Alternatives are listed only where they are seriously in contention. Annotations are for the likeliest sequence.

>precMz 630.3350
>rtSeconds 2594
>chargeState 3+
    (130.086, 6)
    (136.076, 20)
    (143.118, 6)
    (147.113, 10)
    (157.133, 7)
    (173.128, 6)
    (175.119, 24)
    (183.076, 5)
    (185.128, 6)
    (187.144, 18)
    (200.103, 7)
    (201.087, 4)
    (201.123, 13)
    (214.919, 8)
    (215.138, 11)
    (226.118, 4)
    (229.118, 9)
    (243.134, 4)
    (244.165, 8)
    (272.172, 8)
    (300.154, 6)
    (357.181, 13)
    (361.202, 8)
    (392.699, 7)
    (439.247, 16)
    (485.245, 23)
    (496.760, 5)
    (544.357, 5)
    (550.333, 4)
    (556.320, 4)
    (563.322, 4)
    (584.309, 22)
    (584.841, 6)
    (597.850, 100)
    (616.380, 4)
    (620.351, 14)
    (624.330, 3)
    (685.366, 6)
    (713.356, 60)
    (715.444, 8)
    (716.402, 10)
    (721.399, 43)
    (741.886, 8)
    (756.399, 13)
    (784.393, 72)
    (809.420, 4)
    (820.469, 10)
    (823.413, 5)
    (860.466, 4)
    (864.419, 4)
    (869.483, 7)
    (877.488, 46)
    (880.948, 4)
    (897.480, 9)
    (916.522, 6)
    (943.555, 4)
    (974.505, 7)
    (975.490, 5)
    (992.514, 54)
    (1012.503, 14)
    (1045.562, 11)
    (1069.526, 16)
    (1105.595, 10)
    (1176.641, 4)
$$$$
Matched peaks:
147.113  y1+
244.165  y2+
620.351  y5+
721.399  y6+
361.202  y6++
820.469  y7+
877.488  y8+
439.247  y8++
992.514  y9+
496.760  y9++
1105.595  y10+
1176.641  y11+
485.245  b5+
584.309  b6+
713.356  b7+
357.181  b7++
784.393  b8+
392.699  b8++
897.480  b9+
1012.503  b10+
1069.526  b11+
741.886  b15++
823.413  b16++
130.086  y1-NH3+
860.466  y8-NH3+
974.505  y9-H2O+
975.490  y9-NH3+
556.320  a6+
685.366  a7+
756.399  a8+
869.483  a9+
624.330  precursor-H2O+++
157.133  internal-AI-CO
173.128  internal-VT-CO
183.076  internal-EA-H2O
185.128  internal-AI
200.103  internal-AAG
201.087  internal-EA
201.123  internal-VT
229.118  internal-EV
300.154  internal-VEA
136.076  immonium Y
Match: RAAGEVEAIDGVTGRYPK (secure, 99%)
PTMs: none
Calculated mass: 1887.9803 Da
Mass error: +1.5 ppm
Explained intensity: 71%
Backbone bonds with an ion: 12 of 17
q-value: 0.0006

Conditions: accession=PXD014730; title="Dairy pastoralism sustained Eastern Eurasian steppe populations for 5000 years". Ancient dental calculus from individuals at archaeological sites in the Eastern Eurasian steppe was analysed by shotgun proteomics to detect dietary milk proteins. The aim was to date the onset of ruminant and horse dairying across about 5000 years. The sample: organism: Homo sapiens (ancient); material: dental calculus; extract: demineralized, SP3 protein extraction. Enzyme: trypsin. Instrument of acquisition: Q Exactive.